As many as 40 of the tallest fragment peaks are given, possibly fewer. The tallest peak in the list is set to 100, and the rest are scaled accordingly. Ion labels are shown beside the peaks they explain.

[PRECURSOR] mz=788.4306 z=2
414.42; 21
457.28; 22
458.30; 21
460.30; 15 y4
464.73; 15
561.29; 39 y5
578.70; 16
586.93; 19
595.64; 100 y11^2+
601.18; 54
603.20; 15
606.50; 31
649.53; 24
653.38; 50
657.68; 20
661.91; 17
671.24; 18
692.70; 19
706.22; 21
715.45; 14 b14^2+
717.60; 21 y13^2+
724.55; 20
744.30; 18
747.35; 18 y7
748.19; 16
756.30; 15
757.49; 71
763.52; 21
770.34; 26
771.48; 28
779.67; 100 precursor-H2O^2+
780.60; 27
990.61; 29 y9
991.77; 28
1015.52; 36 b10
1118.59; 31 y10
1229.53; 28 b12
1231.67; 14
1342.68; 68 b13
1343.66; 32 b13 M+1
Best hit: AAEDAKSRGETLLSK (confidence 0.99)
Modifications: none
Calculated mass: 1574.8264 Da
Cleavages seen: 10 of 14

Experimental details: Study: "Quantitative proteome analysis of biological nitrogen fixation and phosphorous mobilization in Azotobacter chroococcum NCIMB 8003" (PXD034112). Proteolysis was carried out with trypsin. Spectra from Orbitrap Fusion, fragmentation method CID. Fragments were measured at unit resolution, so match them within 0.5 m/z.